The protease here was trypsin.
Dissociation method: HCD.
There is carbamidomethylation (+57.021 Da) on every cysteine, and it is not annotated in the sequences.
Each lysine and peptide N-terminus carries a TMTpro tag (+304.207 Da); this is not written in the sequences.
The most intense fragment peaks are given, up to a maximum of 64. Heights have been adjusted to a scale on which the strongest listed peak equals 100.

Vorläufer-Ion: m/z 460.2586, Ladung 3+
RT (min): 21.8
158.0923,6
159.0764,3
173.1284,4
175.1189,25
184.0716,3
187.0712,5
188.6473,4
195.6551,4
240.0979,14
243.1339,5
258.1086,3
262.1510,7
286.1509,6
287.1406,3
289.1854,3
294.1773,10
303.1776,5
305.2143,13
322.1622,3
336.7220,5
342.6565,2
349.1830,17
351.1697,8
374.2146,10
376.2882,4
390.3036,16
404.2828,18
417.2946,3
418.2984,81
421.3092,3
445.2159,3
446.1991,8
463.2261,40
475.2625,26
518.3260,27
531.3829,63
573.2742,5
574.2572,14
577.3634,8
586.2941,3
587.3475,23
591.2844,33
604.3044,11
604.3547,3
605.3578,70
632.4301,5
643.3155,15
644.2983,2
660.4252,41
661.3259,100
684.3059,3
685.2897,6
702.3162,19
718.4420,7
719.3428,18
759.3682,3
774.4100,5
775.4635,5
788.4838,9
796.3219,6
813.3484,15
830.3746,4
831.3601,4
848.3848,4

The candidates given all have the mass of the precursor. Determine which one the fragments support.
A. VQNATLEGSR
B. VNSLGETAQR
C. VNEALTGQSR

VNSLGETAQR, candidate B. The b and y ion matches total 3 for A, 12 for B and 4 for C.

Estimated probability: 99%
Interpreted peaks:
175.1189  y1
303.1776  y2
374.2146  y3
475.2625  y4
604.3044  y5
661.3259  y6
774.4100  y7
404.2828  b1
518.3260  b2
605.3578  b3
718.4420  b4
775.4635  b5
158.0923  y1-NH3
286.1509  y2-NH3
586.2941  y5-H2O
643.3155  y6-H2O
644.2983  y6-NH3
322.1622  y6-H2O 2+
587.3475  b3-H2O
376.2882  a1
577.3634  a3
159.0764  int GE-CO
187.0712  int GE
305.2143  tag ion